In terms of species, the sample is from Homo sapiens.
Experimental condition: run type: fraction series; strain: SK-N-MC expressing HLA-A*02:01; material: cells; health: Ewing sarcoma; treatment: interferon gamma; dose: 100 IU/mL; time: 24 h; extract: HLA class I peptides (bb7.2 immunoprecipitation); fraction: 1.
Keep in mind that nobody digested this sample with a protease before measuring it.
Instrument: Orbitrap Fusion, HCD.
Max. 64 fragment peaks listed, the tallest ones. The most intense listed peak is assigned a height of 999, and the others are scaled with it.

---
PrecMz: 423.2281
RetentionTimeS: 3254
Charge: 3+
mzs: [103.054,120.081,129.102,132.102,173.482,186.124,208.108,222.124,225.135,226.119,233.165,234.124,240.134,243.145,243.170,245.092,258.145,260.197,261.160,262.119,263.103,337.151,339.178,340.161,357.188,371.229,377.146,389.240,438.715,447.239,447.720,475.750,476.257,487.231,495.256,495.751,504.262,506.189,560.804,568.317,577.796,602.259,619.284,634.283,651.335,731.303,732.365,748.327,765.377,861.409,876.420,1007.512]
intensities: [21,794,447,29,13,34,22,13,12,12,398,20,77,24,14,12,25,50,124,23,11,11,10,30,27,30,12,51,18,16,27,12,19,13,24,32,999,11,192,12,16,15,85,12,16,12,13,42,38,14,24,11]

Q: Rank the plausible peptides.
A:
#1 FLGGKNFDEKL, near certain

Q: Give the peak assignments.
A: y4 504.26 | imm. F 120.08 | a2 233.17 | y10²⁺ 560.80 | b2 261.16 | internal EK-H2O 240.13 | y3 389.24 | y2 260.20 | y6 765.38 | internal GK 186.12 | y9-NH3²⁺ 495.75 | y3-H2O 371.23 | y1 132.10 | b4-H2O 357.19 | internal EK 258.15 | y9-H2O²⁺ 495.26 | internal KN 243.15 | internal NF 262.12 | internal NF-CO 234.12 | y5 651.34 | y7²⁺ 447.24 | y2-NH3 243.17 | internal NFD 377.15 | y8²⁺ 475.75 | y9 1007.51 | internal NFDE 506.19 | internal FD 263.10

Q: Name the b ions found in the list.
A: b2.

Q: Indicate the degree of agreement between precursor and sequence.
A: Referenced to the computed m/z of 423.2276, the error is +1.3 ppm.

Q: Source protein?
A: Heat shock protein 105 kDa (HSPH1, Q92598), residues 230 to 240.